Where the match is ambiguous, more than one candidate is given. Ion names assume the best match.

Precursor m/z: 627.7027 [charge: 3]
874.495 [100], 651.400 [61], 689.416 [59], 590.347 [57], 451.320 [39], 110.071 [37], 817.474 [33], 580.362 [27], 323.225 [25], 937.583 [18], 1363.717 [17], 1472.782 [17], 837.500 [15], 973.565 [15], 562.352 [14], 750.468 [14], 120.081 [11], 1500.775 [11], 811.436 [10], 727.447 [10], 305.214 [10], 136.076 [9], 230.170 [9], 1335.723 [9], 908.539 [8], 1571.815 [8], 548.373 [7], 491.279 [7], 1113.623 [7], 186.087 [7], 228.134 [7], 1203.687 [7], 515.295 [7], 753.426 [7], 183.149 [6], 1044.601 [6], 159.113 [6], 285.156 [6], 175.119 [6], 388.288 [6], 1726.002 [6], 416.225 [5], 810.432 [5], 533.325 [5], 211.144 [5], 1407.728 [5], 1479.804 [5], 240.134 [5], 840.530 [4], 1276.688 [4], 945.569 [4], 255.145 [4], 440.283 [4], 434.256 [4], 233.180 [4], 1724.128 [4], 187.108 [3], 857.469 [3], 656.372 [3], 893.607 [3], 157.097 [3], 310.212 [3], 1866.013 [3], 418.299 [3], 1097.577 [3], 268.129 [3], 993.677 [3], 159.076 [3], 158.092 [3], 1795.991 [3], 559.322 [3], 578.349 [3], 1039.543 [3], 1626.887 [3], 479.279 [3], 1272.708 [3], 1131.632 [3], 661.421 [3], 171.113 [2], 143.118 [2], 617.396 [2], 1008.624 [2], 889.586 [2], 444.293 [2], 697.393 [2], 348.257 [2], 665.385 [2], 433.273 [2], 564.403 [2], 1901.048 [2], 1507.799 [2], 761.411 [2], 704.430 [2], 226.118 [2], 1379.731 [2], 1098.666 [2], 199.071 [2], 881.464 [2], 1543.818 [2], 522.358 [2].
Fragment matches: 451.320 y1 +K(tmtpro), 580.362 y2 +E, 651.400 y3 +A, 750.468 y4 +V, 837.500 y5 +S, 908.539 y6 +A, 434.256 b1 +(tmtpro)-E, 491.279 b2 +G, 590.347 b3 +V, 689.416 b4 +V, 817.474 b5 +Q, 874.495 b6 +G, 973.565 b7 +V, 1044.601 b8 +A, 1131.632 b9 +S, 857.469 b6-NH3, 1113.623 b9-H2O, 562.352 a3, 661.421 a4, 945.569 a7, 143.118 int(VA-CO), 157.097 int(GV), 158.092 int(QG-CO), 159.076 int(AS), 159.113 int(SV-CO), 171.113 int(VA), 186.087 int(QG), 187.108 int(SV), 228.134 int(VQ), 285.156 int(VQG), 305.214 whole tag
Matches:
* (tmtpro)-EGVVQGVASVAEK(tmtpro) (0.99)
Modifications: a TMTpro tag on the N-terminus and a TMTpro tag on K13; Matched intensity: 58%; Bond coverage: 12 of 12; Source protein: Beta-synuclein (Sncb, Q63754); Residues: 46-58; Protein's organism: Rattus norvegicus; Observed mass: 1880.086 Da

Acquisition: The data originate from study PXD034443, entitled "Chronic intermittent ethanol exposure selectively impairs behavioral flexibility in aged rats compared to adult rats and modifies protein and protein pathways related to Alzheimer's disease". The sample was sourced from Rattus norvegicus. Conditions of this sample: material: hippocampus; time: young adult (8 weeks old at start); tmt mix: ethanol gavage and water gavage rats; fraction: 23. Peptides were produced with trypsin as the protease. Recorded on Q Exactive HF.